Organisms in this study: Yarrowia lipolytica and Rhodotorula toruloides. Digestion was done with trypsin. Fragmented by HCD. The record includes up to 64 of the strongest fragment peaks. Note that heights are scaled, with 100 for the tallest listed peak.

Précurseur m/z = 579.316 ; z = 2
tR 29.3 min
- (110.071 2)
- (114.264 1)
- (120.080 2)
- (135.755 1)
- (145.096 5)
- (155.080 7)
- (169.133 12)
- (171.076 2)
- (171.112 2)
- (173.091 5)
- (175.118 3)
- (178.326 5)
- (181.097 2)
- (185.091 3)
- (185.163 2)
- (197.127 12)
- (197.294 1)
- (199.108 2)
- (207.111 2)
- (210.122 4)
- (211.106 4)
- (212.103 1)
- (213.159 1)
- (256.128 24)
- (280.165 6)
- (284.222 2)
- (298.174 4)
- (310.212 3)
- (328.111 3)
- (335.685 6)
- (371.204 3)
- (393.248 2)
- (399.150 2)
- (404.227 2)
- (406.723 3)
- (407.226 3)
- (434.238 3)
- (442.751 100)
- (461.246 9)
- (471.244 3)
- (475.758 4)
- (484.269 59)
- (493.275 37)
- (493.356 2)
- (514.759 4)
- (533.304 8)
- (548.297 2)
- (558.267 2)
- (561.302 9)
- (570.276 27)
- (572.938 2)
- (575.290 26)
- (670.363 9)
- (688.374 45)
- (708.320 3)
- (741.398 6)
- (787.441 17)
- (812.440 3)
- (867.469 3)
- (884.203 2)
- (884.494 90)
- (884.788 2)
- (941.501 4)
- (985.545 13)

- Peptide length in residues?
  The peptide is 11 residues long.

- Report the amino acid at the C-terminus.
  R = arginine.

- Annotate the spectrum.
  175.118  y(1) +R
404.227  y(3) +TQ
461.246  y(4) +G
575.290  y(5) +N
688.374  y(6) +L
787.441  y(7) +V
884.494  y(8) +P
442.751  y(8)^2+
985.545  y(9) +T
493.275  y(9)^2+
173.091  b(2) +AT
558.267  y(5)-17
670.363  y(6)-18
335.685  y(6)-18^2+
867.469  y(8)-17
434.238  y(8)-17^2+
484.269  y(9)-18^2+
155.080  b(2)-18
256.128  b(3)-18
145.096  a(2)
169.133  PV-28 internal
171.112  TP-28 internal
181.097  TP-18 internal
185.163  VL-28 internal
197.127  PV internal
199.108  TP internal
213.159  VL internal
280.165  TPV-18 internal
298.174  TPV internal
310.212  PVL internal

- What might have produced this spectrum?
  ATTPVLNGTQR
Confidence: 99%
Competing matches: -

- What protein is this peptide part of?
  3-hydroxy-3-methylglutaryl coenzyme A reductase (AAT19DRAFT_9574, A0A2T0A2L5, Rhodotorula toruloides), residues 1292 to 1302 (not unique: other genes encoding it, 1).

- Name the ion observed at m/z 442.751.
  The ion at m/z 442.751 is y(8)^2+, corresponding to the last 8 residues (PVLNGTQR), charge 2+.

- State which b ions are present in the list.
  b2.

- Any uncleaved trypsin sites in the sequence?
  Missed cleavages: none.